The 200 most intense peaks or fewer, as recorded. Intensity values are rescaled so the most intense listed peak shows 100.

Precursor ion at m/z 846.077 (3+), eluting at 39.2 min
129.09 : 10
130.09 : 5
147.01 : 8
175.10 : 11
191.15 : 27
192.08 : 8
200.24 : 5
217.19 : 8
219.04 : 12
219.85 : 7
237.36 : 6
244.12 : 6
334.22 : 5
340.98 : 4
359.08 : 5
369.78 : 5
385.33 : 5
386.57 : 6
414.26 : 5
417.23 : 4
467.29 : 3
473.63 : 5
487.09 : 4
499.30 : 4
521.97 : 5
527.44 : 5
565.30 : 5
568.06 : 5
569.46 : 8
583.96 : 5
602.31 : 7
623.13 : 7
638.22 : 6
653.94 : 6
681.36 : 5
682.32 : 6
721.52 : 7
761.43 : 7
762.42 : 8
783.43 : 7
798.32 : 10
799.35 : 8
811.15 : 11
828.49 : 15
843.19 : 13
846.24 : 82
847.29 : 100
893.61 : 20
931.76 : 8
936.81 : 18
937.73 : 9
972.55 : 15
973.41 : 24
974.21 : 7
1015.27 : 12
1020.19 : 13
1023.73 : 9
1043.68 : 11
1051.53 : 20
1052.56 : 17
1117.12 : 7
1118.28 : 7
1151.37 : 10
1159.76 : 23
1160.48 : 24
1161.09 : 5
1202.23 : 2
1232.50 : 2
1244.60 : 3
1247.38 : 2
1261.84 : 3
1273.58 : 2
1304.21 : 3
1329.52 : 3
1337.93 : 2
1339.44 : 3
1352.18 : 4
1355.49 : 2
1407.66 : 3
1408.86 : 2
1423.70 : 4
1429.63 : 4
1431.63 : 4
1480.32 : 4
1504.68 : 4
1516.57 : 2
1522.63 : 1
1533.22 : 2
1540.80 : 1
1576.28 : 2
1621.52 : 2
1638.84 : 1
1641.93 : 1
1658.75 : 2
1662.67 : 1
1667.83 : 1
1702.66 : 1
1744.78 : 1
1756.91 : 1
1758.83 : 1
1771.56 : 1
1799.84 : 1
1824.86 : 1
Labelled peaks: y1+ +K (147.01) | y7+ (798.32) | y13++ (761.43) | y14++ +Y (843.19) | y15++ +T (893.61) | y16++ +S (936.81) | y17++ +A (972.55) | y19++ +GT (1051.53) | y21++ +SE (1159.76) | b2+ +AF (219.04) | b10+ (1015.27) | y1-H2O+ (129.09) | y13-NH3+ (1504.68) | y14-NH3+ (1667.83) | b12-H2O++ (638.22) | a2+ (191.15)
Rank 1: AFSEGTASTYDYDSKDRAPLTIK - almost certain, 99%
Modified residues: none; Matched intensity: 24%; Bond coverage: 9 of 22; Residues the ladder does not order: A1-F2, S3-E4, G5-T6, D11-D16, R17-I22

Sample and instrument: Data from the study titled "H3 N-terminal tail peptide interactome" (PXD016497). Organism of origin: Xenopus laevis. The sample: material: egg extract; extract: biotinylated H3.3 N-terminal tail peptide pull-down, streptavidin beads. Digestion: trypsin. Acquisition: HCD on Orbitrap Fusion. Fragment m/z values are accurate only to about 0.5.